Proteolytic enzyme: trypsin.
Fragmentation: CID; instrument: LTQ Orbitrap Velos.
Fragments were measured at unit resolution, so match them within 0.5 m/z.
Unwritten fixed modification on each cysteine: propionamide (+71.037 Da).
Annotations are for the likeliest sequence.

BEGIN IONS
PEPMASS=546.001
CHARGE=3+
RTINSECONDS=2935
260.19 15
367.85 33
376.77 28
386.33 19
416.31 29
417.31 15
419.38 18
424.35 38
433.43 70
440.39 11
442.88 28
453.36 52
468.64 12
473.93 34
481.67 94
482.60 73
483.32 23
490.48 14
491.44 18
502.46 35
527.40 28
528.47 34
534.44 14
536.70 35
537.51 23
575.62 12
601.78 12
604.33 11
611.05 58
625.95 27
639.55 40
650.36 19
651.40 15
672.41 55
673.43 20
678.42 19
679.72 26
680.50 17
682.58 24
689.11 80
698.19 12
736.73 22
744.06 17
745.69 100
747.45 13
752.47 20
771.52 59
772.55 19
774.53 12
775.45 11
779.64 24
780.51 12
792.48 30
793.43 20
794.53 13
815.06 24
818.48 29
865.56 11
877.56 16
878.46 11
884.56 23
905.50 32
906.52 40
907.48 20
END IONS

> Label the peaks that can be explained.
* 260.19 = y2
* 367.85 = b8-H2O^2+
* 376.77 = b8^2+
* 416.31 = y4
* 433.43 = b9^2+
* 442.88 = y8^2+
* 473.93 = b10-H2O^2+
* 611.05 = b12^2+
* 639.55 = b13^2+
* 672.41 = y6
* 673.43 = y6 13C
* 689.11 = b14^2+
* 745.69 = b15^2+
* 752.47 = b8
* 771.52 = y7
* 772.55 = y7 13C
* 865.56 = b9
* 884.56 = y8

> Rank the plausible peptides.
GRGPVATILVQQGVLK 0.99